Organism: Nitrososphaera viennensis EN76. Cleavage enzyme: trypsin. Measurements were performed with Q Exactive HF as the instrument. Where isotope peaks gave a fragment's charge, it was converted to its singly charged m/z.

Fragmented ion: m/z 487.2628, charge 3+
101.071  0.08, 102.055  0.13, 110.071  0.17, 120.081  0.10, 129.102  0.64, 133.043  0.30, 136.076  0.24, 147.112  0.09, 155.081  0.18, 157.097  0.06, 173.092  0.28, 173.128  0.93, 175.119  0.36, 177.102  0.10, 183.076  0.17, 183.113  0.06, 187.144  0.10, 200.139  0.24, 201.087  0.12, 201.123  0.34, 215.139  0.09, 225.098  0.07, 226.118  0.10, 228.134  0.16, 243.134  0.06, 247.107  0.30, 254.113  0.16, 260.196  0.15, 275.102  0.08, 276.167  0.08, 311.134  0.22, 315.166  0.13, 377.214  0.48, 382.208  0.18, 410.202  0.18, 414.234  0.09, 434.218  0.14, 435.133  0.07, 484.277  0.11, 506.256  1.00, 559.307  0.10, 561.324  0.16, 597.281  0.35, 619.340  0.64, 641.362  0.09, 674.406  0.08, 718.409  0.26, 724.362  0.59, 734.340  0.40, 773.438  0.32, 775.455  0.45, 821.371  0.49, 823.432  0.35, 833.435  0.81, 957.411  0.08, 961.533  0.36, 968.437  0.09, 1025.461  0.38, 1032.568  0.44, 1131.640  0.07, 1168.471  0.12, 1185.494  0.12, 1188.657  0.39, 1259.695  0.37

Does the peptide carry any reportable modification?
No, none to report.

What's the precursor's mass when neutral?
With 1.00728 as the proton mass, (m/z − 1.00728) × 3 = 1458.767 Da.

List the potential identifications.
EAAGVAKDVLETTR 99%

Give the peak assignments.
mz,ion
175.119,y1
276.167,y2
377.214,y3
506.256,y4
619.340,y5
718.409,y6
833.435,y7
961.533,y8
1032.568,y9
1131.640,y10
1188.657,y11
1259.695,y12
201.087,b2
183.076,b2-H2O
254.113,b3-H2O
311.134,b4-H2O
410.202,b5-H2O
724.362,b8-H2O
823.432,b9-H2O
102.055,a1
173.092,a2
129.102,int(GV-CO)
157.097,int(GV)
200.139,int(AK)
215.139,int(LE-CO)
228.134,int(AGV)
243.134,int(LE)
315.166,int(AKD)
414.234,int(VAKD)